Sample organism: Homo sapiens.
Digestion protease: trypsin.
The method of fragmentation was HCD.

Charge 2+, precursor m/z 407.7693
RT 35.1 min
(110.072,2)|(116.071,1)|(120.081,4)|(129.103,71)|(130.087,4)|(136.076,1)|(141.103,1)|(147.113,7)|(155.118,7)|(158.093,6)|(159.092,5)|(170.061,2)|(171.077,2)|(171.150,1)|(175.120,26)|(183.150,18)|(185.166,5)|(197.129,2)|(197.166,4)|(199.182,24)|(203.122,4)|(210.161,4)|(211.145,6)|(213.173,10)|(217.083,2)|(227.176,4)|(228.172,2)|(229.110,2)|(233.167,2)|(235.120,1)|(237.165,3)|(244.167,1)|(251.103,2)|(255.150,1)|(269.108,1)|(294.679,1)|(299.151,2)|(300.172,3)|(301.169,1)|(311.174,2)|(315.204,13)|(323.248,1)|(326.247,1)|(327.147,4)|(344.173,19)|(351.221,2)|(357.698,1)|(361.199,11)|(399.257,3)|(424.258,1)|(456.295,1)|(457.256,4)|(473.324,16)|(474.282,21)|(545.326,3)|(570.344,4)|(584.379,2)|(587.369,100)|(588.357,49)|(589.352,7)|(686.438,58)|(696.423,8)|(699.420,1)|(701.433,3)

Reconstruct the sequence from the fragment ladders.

Taking the precursor at m/z 407.7693 with its charge of 2+, we get a neutral mass of 813.524 Da.

Reading from the C-terminal end, the y series starts at water plus a proton (19.018):
y1 175.120: +156.102 = R
y2 361.199: +186.079 = W
y3 474.282: +113.083 = L/I
y4 587.369: +113.087 = L/I
y5 686.438: +99.069 = V
Step from the last y ion to MH+: 128.09 = K

The matched peptide reads KVIIWR and has a calculated mass of 813.522 Da. Telling L from I takes more than these masses.

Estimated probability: 0.99
Fragment ions: y4 587.369 | y5 686.438 | y1 175.120 | int(II-CO) 199.182 | y3 474.282 | y2-NH3 344.173 | y2 361.199 | y1-NH3 158.093 | b2-NH3 211.145 | immonium W 159.092 | y4-NH3 570.344 | y3-NH3 457.256 | b2-H2O 210.161 | int(II) 227.176 | int(IW) 300.172 | precursor-NH3 2+ 399.257 | b2 228.172 | int(VII) 326.247 | b3-H2O 323.248